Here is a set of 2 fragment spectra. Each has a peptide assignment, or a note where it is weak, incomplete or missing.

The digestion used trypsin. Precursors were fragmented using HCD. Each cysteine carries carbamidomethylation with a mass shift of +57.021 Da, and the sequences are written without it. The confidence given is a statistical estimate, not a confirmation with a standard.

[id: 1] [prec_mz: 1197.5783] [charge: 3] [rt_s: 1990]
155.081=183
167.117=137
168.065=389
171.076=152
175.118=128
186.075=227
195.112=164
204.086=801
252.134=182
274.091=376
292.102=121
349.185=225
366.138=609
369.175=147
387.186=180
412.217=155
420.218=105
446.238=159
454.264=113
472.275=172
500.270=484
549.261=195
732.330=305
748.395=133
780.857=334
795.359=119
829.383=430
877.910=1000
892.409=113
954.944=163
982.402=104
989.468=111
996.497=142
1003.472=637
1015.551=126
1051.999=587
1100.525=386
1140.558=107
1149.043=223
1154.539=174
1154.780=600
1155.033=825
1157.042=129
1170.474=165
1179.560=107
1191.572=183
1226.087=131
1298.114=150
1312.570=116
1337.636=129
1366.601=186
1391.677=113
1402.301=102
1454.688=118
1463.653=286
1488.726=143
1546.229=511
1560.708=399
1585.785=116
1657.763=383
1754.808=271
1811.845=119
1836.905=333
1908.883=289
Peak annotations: no assignments
Sequence: no peptide assigned

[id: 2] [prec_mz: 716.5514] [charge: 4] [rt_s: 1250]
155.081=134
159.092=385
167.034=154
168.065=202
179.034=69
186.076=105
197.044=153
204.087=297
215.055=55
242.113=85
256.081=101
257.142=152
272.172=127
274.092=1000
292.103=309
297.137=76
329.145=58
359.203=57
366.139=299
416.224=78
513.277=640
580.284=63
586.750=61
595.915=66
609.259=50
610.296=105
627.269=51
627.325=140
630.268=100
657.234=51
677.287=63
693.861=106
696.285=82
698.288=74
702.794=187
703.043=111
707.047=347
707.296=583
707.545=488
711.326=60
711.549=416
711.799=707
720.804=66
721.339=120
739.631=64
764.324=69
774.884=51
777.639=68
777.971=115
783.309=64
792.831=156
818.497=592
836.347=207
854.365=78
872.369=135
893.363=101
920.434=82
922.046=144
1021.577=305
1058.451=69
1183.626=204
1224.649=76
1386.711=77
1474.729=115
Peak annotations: no assignments
Sequence: no peptide assigned